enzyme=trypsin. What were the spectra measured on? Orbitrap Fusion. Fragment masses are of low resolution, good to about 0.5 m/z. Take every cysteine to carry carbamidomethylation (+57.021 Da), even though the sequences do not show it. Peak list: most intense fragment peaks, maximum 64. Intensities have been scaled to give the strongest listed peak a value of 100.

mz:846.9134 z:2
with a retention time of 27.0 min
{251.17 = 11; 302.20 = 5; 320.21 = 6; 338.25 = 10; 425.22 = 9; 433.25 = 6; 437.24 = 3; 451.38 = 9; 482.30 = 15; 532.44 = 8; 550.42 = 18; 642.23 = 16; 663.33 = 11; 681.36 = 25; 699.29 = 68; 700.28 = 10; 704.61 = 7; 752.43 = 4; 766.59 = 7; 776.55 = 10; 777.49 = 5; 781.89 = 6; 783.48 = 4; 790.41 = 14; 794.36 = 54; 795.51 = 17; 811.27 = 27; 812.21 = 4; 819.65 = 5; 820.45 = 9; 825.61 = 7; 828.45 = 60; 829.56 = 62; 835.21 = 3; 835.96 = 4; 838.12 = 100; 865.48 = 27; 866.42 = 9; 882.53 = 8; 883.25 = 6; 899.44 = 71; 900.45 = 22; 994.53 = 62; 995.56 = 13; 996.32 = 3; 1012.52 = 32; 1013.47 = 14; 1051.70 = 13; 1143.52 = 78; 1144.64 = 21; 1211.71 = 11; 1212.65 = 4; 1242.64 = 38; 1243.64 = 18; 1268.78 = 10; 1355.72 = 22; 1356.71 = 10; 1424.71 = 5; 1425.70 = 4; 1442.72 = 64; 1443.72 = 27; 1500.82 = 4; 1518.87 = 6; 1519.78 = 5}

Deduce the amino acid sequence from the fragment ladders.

The precursor appears at m/z 846.9134 with charge 2+; its neutral mass is 1691.812 Da.

The y ions, taken from the C-terminus, build up from water plus a proton (19.018):
y 425.22: +406.20 = a gap (residues unknown)
y 482.30: +57.08 = G
y 642.23: +159.93 = C(+57.02)
y 699.29: +57.06 = G
y 828.45: +129.16 = E
y 899.44: +70.99 = A
y 1012.52: +113.08 = L/I
y 1143.52: +131.00 = M
y 1242.64: +99.12 = V
y 1442.72: +200.08 = a gap, perhaps A + E, or L/I + S, or T + V
Intact peptide (MH+) less the final y ion: 250.10 = a gap, perhaps H + L/I, or S + Y

b series, read from the N-terminus, starting from a proton (1.007):
b2 251.17: +250.16 = a gap, perhaps H + L/I, or S + Y
b4 451.38: +200.21 = a gap, perhaps A + E, or L/I + S, or T + V
b5 550.42: +99.04 = V
b7 794.36: +243.94 = a gap, perhaps D + E, or F + P, or L/I + M, or M(+15.99) + P
b8 865.48: +71.12 = A
b9 994.53: +129.05 = E
b10 1051.70: +57.17 = G
b11 1211.71: +160.01 = C(+57.02)
b12 1268.78: +57.07 = G
b14 1518.87: +250.09 = a gap, perhaps H + L/I, or S + Y
MH+ minus water minus the last b ion: 155.94 = R

Result: <gap 250.16><gap 200.21>VMLAEGCG<gap 250.09>R, incomplete where a mass is shown. L = Leu or Ile.

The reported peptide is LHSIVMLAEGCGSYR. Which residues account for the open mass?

Gap 250.16 -> LH (250.143)
Gap 200.21 -> SI (200.116)
Gap 250.09 -> SY (250.095)
Calculated mass 1691.812 Da; observed 1691.812 Da.

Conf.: 99%
Peak annotations:
* 251.17 = b2
* 338.25 = y2 or b3
* 425.22 = y3
* 433.25 = b4-H2O
* 451.38 = b4
* 482.30 = y4
* 532.44 = b5-H2O
* 550.42 = b5
* 642.23 = y5
* 663.33 = b6-H2O
* 681.36 = b6 or y6-H2O
* 699.29 = y6
* 700.28 = y6 13C
* 766.59 = a7
* 776.55 = b7-H2O
* 790.41 = y14++
* 794.36 = b7
* 795.51 = b7 13C
* 811.27 = y7-NH3
* 812.21 = y7-NH3 13C
* 828.45 = y7
* 838.12 = precursor-H2O++
* 865.48 = b8
* 866.42 = b8 13C
* 899.44 = y8
* 900.45 = y8 13C
* 994.53 = b9
* 995.56 = b9 13C
* 1012.52 = y9
* 1013.47 = y9 13C
* 1051.70 = b10
* 1143.52 = y10
* 1144.64 = y10 13C
* 1211.71 = b11
* 1212.65 = b11 13C
* 1242.64 = y11
* 1243.64 = y11 13C
* 1268.78 = b12
* 1355.72 = y12 or b13
* 1424.71 = y13-H2O
* 1442.72 = y13
* 1443.72 = y13 13C
* 1500.82 = b14-H2O
* 1518.87 = b14
* 1519.78 = b14 13C